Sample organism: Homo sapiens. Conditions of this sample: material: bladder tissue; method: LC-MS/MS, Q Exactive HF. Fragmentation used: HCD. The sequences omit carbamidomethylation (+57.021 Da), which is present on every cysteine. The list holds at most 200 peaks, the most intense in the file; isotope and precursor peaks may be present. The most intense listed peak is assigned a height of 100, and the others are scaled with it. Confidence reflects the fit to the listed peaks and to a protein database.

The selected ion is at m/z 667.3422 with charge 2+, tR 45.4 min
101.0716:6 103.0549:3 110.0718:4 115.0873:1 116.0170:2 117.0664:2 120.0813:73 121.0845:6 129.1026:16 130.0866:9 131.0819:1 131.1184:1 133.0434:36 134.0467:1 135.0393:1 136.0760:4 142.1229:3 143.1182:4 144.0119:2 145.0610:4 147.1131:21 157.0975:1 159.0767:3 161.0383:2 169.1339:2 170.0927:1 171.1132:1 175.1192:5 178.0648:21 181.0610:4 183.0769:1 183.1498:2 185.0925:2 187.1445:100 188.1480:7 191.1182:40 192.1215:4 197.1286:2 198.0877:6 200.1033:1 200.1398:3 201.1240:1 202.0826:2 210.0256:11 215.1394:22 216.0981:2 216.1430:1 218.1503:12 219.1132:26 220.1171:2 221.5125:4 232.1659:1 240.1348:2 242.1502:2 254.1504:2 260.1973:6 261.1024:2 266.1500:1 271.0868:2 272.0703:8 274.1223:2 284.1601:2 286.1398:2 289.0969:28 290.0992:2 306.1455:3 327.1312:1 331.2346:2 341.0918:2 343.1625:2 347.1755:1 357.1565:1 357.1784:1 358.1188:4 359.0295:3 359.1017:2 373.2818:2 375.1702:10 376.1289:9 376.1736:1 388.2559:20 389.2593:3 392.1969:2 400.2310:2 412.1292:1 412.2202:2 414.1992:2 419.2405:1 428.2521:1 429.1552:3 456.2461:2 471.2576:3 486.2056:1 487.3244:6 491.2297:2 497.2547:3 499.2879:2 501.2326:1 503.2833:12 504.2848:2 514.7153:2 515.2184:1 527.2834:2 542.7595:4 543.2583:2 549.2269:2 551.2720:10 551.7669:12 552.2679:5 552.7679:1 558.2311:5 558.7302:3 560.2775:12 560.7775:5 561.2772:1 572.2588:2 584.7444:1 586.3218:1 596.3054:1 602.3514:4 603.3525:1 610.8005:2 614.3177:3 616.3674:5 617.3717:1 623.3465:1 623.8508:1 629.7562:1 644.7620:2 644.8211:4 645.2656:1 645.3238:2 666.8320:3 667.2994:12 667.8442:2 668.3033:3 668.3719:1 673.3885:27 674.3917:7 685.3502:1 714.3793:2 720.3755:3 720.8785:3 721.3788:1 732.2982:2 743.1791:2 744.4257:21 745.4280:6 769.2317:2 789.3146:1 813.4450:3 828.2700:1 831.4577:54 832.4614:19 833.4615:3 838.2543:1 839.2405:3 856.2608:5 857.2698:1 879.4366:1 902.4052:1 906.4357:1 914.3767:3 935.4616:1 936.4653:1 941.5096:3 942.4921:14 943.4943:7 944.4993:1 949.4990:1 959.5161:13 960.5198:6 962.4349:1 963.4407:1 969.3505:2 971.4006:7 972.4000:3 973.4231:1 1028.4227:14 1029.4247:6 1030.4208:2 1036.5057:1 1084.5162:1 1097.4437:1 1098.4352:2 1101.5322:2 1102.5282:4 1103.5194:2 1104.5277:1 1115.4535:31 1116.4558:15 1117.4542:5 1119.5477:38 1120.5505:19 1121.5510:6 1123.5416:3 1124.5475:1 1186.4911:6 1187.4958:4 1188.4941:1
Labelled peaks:
y1+ 147.1131
y2+ 218.1503
y3+ 331.2346
y4+ 388.2559
y5+ 503.2833
y6+ 616.3674
y7+ 673.3885
y8+ 744.4257
y9+ 831.4577
y10+ 959.5161
y11+ 1119.5477
y11++ 560.2775
b2+ 215.1394
b3+ 375.1702
y1-H2O+ 129.1026
y1-NH3+ 130.0866
y2-H2O+ 200.1398
y2-NH3+ 201.1240
y9-H2O+ 813.4450
y10-H2O+ 941.5096
y10-NH3+ 942.4921
y10-H2O++ 471.2576
y11-H2O+ 1101.5322
y11-NH3+ 1102.5282
y11-H2O++ 551.2720
y11-NH3++ 551.7669
b2-H2O+ 197.1286
b3-H2O+ 357.1565
b4-NH3+ 486.2056
a2+ 187.1445
a3+ 347.1755
int SA-CO 131.0819
int GL-CO 143.1182
int SA 159.0767
int GL 171.1132
int QS-H2O 198.0877
int QS 216.0981
int AGL 242.1502
int CQ-CO 261.1024
int IC 274.1223
int GLD 286.1398
int CQ 289.0969
int GLDG 343.1625
int AGLD 357.1784
int CQS-H2O 358.1188
int CQS 376.1289
immonium Q 101.0716
immonium C(cam) 133.0434
immonium C(cam) isotope 134.0467
a2+ isotope 188.1480
b2+ isotope 216.1430
int CQ isotope 290.0992
b3+ isotope 376.1736
y4+ isotope 389.2593
y5+ isotope 504.2848
y11-NH3++ isotope 552.2679
y11-NH3++ 2nd isotope 552.7679
y11++ isotope 560.7775
y11++ 2nd isotope 561.2772
y6+ isotope 617.3717
y7+ isotope 674.3917
y8+ isotope 745.4280
y9+ isotope 832.4614
y9+ 2nd isotope 833.4615
y10-NH3+ isotope 943.4943
y10-NH3+ 2nd isotope 944.4993
y10+ isotope 960.5198
y11+ isotope 1120.5505
y11+ 2nd isotope 1121.5510
Possible identities:
* TICQSAGLDGLAK, 0.99
Molecular formula: C55H96N16O20S
Calculated mass: 1332.6708 Da
Intensity explained: 56%
Backbone bonds with an ion: 11 of 12
Protein match: Transcription elongation factor SPT6 (SUPT6H, Q7KZ85)
Position in protein: 525-537
Protein's organism: Homo sapiens
Measured neutral mass: 1332.670 Da
Order taken from the database: T1-I2